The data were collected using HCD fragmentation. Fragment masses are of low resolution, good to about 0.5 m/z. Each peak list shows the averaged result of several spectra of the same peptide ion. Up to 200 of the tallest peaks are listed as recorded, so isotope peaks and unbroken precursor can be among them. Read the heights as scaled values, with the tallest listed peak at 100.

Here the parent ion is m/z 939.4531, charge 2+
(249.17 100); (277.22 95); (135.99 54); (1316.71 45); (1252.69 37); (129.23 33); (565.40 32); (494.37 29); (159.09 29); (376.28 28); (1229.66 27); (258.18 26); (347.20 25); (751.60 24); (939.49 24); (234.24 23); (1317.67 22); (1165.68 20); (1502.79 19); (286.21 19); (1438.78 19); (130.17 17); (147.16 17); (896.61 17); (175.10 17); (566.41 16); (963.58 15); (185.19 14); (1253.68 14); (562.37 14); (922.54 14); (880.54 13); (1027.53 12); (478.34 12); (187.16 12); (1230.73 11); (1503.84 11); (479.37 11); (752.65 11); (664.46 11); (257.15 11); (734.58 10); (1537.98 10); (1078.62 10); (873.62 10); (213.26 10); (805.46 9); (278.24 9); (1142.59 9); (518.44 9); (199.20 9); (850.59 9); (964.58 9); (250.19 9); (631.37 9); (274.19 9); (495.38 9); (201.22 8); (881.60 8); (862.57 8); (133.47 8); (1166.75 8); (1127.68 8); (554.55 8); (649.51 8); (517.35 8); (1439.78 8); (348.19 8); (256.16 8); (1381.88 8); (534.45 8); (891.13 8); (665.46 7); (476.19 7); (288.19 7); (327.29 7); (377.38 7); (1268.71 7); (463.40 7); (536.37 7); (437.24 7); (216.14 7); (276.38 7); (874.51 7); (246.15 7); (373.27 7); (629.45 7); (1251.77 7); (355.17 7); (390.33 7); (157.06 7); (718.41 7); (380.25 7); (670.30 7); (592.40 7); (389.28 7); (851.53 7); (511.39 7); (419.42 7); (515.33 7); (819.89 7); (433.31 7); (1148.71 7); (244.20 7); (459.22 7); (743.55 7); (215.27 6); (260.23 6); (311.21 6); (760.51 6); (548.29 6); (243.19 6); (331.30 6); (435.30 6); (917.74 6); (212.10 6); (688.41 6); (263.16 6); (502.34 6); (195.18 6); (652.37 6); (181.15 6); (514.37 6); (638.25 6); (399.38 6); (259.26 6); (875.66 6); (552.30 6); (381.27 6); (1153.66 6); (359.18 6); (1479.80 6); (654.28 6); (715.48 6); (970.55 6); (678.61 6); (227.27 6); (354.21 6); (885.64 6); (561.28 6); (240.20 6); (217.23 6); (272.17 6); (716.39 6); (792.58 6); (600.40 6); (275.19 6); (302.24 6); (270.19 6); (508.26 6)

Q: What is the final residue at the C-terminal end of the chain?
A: It is lysine (K).

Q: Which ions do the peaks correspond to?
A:
147.16  y_1 +K
234.24  y_2 +S
347.20  y_3 +L
494.37  y_4 +F
565.40  y_5 +A
664.46  y_6 +V
751.60  y_7 +S
880.54  y_8 +E
1027.53  y_9 +M(ox)
514.37  y_9^2
1142.59  y_10 +D
1229.66  y_11 +S
1316.71  y_12 +S
1502.79  y_13 +W
277.22  b_2 +YI
376.28  b_3 +V
562.37  b_4 +W
649.51  b_5 +S
1127.68  b_9
129.23  y_1-H2O
862.57  y_8-H2O
631.37  b_5-H2O
718.41  b_6-H2O
249.17  a_2
534.45  a_4
159.09  Imm-W
377.38  b_3 isotope
495.38  y_4 isotope
752.65  y_7 isotope
881.60  y_8 isotope
1230.73  y_11 isotope
1317.67  y_12 isotope
1503.84  y_13 isotope

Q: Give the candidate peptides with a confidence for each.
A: YIVWSSDM(ox)ESVAFLSK [99%]